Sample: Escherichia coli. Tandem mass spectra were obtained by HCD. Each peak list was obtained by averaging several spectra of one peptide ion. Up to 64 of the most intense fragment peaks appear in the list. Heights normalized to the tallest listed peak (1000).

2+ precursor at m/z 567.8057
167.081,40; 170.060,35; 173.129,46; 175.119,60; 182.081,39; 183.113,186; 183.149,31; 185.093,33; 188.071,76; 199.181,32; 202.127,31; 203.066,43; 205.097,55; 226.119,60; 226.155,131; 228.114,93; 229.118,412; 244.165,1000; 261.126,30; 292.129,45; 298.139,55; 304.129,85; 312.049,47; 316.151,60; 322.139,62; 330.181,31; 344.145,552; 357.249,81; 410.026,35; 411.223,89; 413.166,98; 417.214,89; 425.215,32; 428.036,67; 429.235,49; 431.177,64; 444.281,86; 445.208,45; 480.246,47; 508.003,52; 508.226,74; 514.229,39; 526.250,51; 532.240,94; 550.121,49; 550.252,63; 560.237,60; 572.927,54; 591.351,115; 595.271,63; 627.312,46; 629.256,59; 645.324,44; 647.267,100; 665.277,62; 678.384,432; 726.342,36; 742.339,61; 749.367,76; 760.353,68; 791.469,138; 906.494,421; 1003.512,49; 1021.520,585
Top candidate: IDDLSFSIPK
Conf.: 99%
Molecular formula: C52H83N11O17 | Monoisotopic mass: 1133.5968 Da | Explained intensity: 62% | Bonds covered: 8 of 9 | Source protein: Energy-dependent translational throttle protein EttA (ettA, P0A9W3) | Order not fixed by the main ion series: P9-K10
Assigned peaks:
y2-H2O 226.155
b2 229.118
y2 244.165
int SFS-H2O 304.129
a3 316.151
int SFS 322.139
b3 344.145
y3 357.249
int DDLS 431.177
y4 444.281
b5-H2O 526.250
y5 591.351
y6 678.384
b7-H2O 760.353
y7 791.469
y8 906.494
y9-H2O 1003.512
y9 1021.520